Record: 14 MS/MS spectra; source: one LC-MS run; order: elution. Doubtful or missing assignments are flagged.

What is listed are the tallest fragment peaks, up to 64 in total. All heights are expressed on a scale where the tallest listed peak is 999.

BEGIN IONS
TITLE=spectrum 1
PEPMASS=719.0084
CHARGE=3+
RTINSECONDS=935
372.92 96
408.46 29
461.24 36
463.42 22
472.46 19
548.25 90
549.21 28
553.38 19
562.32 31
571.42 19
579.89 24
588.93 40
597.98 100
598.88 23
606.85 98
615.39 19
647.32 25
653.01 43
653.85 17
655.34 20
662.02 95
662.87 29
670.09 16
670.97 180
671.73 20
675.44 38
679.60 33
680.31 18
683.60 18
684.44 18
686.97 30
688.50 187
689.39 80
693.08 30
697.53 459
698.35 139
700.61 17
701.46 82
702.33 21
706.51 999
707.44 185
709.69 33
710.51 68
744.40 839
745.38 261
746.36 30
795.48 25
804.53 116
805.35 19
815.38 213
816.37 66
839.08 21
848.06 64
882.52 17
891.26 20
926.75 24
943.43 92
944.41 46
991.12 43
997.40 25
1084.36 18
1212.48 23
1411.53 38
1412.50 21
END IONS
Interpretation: unassigned

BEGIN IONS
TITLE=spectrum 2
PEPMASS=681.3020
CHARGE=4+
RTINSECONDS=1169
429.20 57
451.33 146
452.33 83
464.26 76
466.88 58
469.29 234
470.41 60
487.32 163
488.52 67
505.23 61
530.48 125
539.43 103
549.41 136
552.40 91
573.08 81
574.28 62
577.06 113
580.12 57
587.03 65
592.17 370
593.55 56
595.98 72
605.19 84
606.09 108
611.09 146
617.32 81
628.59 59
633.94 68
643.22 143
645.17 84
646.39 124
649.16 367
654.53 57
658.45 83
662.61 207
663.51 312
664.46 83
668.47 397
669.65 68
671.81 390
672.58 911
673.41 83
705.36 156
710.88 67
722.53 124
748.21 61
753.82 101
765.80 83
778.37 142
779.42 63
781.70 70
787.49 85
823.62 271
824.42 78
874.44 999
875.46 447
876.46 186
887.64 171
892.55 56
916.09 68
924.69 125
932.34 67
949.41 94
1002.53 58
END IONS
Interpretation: none found

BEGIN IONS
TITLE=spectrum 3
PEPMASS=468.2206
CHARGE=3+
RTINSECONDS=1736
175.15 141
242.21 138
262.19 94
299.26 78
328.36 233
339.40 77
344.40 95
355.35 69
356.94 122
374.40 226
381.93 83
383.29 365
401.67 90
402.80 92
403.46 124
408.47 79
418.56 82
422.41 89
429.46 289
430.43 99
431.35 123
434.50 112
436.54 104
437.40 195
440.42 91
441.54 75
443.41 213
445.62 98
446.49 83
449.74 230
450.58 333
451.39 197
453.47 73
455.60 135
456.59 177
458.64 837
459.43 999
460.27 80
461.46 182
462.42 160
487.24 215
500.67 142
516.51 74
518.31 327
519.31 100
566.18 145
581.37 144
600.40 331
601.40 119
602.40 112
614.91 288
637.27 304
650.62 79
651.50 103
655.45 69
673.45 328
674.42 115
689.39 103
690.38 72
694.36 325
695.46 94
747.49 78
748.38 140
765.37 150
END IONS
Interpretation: SQRN[+0.9840]GFGHDLDR, 98%
Ion assignments: y1 175.15; y6^2 356.94; b8^2 443.41; y8^2 458.64; b4 487.24; b9^2 500.67; y9^2 516.51; y4 518.31; y4 iso1 519.31; b11^2 614.91; y5 655.45; b7 748.38

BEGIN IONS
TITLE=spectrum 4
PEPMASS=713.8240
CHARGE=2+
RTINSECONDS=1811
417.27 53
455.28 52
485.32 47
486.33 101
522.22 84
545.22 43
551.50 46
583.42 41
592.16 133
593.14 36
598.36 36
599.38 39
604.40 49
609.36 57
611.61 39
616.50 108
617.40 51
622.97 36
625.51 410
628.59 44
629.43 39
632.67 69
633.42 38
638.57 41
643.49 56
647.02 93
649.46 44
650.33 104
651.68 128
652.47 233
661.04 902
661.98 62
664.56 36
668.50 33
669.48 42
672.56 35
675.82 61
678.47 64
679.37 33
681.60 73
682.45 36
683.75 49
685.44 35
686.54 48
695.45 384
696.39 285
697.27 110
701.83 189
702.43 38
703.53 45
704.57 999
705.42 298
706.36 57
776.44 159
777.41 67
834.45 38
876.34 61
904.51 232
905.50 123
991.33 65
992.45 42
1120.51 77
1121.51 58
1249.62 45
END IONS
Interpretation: KGMQM[+15.9949]LAQSEEAS via the M+1 peak, 50%; alternatively KGM[+15.9949]QMLAQSEEAS via the M+1 peak, 45%
Ion assignments (first sequence): y5 522.22; b5 592.16; b5 iso1 593.14; b11-H2O^2 616.50; b11^2 625.51; y6 650.33; b12^2 661.04; precursor-H2O^2 704.57; b7 776.44; b7 iso1 777.41; y8 834.45; b8 904.51; b8 iso1 905.50; b10 1120.51; b10 iso1 1121.51; b11 1249.62

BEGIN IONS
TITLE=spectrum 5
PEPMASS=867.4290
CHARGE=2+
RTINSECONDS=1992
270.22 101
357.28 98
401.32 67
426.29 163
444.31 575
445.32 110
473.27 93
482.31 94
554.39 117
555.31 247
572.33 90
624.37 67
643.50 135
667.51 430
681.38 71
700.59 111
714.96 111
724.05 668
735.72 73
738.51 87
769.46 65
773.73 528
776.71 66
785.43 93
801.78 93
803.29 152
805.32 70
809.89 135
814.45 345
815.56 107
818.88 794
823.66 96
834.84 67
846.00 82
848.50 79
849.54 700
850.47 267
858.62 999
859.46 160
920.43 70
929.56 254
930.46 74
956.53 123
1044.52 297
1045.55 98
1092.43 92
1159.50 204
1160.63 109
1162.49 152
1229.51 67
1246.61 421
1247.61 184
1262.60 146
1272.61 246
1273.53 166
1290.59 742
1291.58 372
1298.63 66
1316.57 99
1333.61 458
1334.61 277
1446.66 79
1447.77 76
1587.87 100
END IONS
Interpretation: STVLSSN[+0.9840]DDNKQPTVK, 95%
Ion assignments: b3-H2O 270.22; b4 401.32; y4-H2O 426.29; y4 444.31; y4 iso1 445.32; y5-H2O 554.39; y5-NH3 555.31; y5 572.33; y12^2 667.51; y6 700.59; y13-H2O^2 714.96; y13^2 724.05; y14^2 773.73; b8 805.32; y7 814.45; y7 iso1 815.56; precursor-H2O^2 858.62; b9 920.43; y8 929.56; y8 iso1 930.46; y9 1044.52; y9 iso1 1045.55; y10 1159.50; y10 iso1 1160.63; b11 1162.49; y11-NH3 1229.51; y11 1246.61; y11 iso1 1247.61; a12 1262.60; b12-H2O 1272.61; b12 1290.59; b12 iso1 1291.58; y12-NH3 1316.57; y12 1333.61; y12 iso1 1334.61; y13 1446.66; y13 iso1 1447.77; b15 1587.87

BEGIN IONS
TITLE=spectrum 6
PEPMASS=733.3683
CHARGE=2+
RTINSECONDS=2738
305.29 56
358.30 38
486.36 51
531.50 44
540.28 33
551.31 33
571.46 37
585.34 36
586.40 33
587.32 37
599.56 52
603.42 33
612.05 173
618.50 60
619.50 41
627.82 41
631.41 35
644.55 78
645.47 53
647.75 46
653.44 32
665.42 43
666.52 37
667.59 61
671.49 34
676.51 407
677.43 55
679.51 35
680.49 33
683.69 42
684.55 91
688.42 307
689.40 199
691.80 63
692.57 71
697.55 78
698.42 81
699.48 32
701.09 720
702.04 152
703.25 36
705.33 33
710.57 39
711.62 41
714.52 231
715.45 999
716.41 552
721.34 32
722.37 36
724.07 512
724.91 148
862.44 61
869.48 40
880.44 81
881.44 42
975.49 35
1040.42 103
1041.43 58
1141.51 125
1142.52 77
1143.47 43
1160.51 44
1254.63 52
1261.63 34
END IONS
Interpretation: LPLTC[+57.0215]SQNM[+15.9949]VTGK via the M+1 peak, 90%
Ion assignments: y3 305.29; y5 551.31; b5 585.34; y11^2 627.82; y6 665.42; y12^2 676.51; precursor-H2O^2 724.07; y8-H2O 862.44; y8 880.44; y8 iso1 881.44; y9 1040.42; y9 iso1 1041.43; y10 1141.51; b10 1160.51; y11 1254.63; b11 1261.63

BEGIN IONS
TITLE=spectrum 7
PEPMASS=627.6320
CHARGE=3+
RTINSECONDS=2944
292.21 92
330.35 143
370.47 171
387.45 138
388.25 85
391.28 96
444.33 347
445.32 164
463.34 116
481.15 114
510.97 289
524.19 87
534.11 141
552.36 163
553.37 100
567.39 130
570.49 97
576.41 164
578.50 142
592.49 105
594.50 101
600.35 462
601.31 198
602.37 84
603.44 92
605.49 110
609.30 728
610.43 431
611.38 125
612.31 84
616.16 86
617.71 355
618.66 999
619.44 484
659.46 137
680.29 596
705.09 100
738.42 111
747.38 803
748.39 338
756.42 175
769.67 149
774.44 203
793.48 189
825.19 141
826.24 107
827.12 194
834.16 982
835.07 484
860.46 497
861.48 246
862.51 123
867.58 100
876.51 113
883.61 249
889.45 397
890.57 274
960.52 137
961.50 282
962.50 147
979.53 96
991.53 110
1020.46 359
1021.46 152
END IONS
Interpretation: NIDQFENC[+57.0215]TVIDGNLK via the M+1 peak, 98%
Ion assignments: y10^2 567.39; b5-H2O 600.35; b5-H2O iso1 601.31; y6 659.46; b6 747.38; b6 iso1 748.39; y13^2 769.67; y14^2 827.12; b15^2 867.58; y15^2 883.61

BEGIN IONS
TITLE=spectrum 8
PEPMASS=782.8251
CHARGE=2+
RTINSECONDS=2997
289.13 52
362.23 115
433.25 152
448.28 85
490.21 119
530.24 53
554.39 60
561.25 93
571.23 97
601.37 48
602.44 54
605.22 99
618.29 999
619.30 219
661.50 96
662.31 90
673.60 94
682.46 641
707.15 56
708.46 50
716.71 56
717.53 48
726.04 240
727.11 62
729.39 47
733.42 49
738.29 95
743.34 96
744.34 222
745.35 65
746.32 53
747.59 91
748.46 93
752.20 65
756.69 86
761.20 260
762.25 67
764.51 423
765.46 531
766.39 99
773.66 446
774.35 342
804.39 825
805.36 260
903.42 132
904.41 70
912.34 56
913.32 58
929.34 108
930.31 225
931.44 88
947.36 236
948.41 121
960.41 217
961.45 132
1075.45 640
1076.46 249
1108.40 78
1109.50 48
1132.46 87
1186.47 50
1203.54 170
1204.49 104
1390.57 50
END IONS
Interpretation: NSC[+57.0215]QN[+0.9840]GVWGQEER, 99%
Ion assignments: b3 362.23; y3 433.25; b4 490.21; y4 561.25; y5-NH3 601.37; y10^2 602.44; b5 605.22; y5 618.29; y5 iso1 619.30; y11^2 682.46; y12^2 726.04; b7-H2O 743.34; b7-NH3 744.34; b7-NH3 iso1 745.35; b7 761.20; b7 iso1 762.25; precursor-H2O^2 773.66; y6 804.39; y6 iso1 805.36; y7 903.42; y7 iso1 904.41; b8-H2O 929.34; b8-NH3 930.31; b8-NH3 iso1 931.44; b8 947.36; b8 iso1 948.41; y8 960.41; y8 iso1 961.45; y9 1075.45; y9 iso1 1076.46; b10 1132.46; y10-NH3 1186.47; y10 1203.54; y10 iso1 1204.49; b12 1390.57

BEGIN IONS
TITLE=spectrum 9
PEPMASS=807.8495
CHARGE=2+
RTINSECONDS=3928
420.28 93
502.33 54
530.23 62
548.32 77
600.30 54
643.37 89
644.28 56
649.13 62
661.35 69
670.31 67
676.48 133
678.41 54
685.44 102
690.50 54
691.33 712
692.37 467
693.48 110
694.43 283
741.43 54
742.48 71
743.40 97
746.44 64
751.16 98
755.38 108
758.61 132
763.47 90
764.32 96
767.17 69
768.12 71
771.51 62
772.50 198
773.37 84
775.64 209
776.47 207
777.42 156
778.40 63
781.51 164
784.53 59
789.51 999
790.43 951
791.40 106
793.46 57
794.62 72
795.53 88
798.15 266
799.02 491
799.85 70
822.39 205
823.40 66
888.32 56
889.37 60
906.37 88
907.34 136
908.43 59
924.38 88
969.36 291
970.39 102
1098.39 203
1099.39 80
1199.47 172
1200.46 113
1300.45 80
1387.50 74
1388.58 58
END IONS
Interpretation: LNSTTEM[+15.9949]MPC[+71.0371]SWK, 75%
Ion assignments: y3 420.28; y9^2 600.30; y11-H2O^2 685.44; y5 691.33; y11^2 694.43; b7 793.46; precursor-H2O^2 799.02; y6 822.39; y6 iso1 823.40; b8-H2O 906.37; b8-NH3 907.34; b8-NH3 iso1 908.43; b8 924.38; y7 969.36; y7 iso1 970.39; y8 1098.39; y8 iso1 1099.39; y9 1199.47; y9 iso1 1200.46; y10 1300.45; y11 1387.50; y11 iso1 1388.58

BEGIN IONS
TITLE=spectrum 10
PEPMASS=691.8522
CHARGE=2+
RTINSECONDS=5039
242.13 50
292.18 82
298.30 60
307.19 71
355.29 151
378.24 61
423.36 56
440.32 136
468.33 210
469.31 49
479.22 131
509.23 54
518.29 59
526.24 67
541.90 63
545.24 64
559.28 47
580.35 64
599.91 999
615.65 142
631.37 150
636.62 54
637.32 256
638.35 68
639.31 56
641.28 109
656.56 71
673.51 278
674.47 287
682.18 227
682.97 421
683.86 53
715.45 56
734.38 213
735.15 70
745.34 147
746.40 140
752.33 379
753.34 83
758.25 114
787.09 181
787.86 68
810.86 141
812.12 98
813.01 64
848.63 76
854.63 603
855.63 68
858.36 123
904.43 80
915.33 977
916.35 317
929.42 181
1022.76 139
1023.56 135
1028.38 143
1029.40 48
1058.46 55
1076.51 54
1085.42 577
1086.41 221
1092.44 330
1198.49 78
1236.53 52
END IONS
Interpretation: ALIGLYN[+0.9840]GTTAC[+57.0215]K, 98%
Ion assignments: b3 298.30; y2 307.19; b4 355.29; y3 378.24; a5 440.32; b5 468.33; b5 iso1 469.31; y4 479.22; y5 580.35; y11^2 599.91; b6 631.37; y6 637.32; y6 iso1 638.35; y12^2 656.56; precursor-H2O^2 682.97; y7-H2O 734.38; y7 752.33; y7 iso1 753.34; b9 904.43; y8 915.33; y8 iso1 916.35; y9 1028.38; y9 iso1 1029.40; b11-H2O 1058.46; b11 1076.51; y10 1085.42; y10 iso1 1086.41; y11 1198.49; b12 1236.53

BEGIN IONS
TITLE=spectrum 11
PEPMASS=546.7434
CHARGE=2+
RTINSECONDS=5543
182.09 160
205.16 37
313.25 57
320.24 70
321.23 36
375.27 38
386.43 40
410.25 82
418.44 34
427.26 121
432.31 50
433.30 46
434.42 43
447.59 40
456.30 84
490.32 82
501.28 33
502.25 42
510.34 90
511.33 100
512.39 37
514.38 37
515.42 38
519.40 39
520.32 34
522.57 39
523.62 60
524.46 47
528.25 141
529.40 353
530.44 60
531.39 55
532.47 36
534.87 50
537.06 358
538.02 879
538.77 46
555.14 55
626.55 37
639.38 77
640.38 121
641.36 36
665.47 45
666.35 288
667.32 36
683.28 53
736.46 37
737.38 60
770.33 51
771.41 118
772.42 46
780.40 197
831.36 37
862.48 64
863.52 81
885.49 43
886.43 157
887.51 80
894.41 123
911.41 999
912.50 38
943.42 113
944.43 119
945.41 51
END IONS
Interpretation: YVFQQNMY, 99%
Ion assignments: y1 182.09; y2 313.25; b3 410.25; y3 427.26; a4 510.34; precursor-H2O^2 538.02; b5 666.35; b5 iso1 667.32; y5 683.28; b6 780.40; b7-NH3 894.41; b7 911.41

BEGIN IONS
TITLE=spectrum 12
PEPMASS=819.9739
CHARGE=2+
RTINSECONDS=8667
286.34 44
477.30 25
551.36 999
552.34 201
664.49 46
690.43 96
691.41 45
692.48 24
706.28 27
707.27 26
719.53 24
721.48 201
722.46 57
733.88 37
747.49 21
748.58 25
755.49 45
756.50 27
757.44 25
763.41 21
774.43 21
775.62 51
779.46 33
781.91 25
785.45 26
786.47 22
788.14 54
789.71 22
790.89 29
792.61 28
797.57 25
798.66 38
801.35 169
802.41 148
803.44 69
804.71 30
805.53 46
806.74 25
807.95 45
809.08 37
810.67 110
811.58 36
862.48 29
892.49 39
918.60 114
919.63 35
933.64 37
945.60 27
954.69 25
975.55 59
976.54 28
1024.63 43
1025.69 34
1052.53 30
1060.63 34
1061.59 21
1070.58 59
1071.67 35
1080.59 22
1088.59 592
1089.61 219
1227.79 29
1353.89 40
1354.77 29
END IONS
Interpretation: LLGQFM[+15.9949]LVGIPPAPR[+14.0157], 85%
Ion assignments: y2 286.34; y5 551.36; y5 iso1 552.34; y6 664.49; y7 721.48; y7 iso1 722.46; b7-H2O 801.35; b8 918.60; b8 iso1 919.63; y9 933.64; b9 975.55; b9 iso1 976.54; b10-H2O 1070.58; y10 1080.59; b10 1088.59; b10 iso1 1089.61; y11 1227.79; b13 1353.89; b13 iso1 1354.77

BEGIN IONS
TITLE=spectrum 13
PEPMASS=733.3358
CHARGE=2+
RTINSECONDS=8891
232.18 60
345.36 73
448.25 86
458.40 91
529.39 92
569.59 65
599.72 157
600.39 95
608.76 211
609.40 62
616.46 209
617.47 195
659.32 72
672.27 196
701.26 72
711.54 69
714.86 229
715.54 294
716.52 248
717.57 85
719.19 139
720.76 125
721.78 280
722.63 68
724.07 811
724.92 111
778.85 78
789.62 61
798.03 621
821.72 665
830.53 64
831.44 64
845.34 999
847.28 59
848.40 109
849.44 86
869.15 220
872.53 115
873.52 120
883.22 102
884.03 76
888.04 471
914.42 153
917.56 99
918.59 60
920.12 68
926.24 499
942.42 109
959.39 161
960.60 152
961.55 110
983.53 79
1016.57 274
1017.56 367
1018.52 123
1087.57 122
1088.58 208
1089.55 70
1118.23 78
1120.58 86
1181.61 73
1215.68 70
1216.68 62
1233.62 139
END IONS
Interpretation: no reliable match

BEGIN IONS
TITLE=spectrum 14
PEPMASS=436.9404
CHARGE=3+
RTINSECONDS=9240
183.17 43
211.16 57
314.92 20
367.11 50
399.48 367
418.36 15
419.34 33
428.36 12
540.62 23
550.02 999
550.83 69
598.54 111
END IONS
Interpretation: LPPLMEIVLKR, 75%
Ion assignments: a2 183.17; b2 211.16; y5^2 314.92; y9^3 367.11; y10^3 399.48; y9^2 550.02; y10^2 598.54

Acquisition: The sample was obtained from Magallana gigas. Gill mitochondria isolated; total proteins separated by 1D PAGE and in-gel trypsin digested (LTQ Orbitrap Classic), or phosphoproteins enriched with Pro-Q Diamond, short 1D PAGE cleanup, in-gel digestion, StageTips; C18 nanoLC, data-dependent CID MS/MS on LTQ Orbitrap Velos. Sample conditions: material: gill mitochondria; extract: phosphoprotein-enriched mitochondrial proteins. Enzyme: trypsin. The fragments were produced by CID. MS2 resolution: low (0.5 m/z tolerance).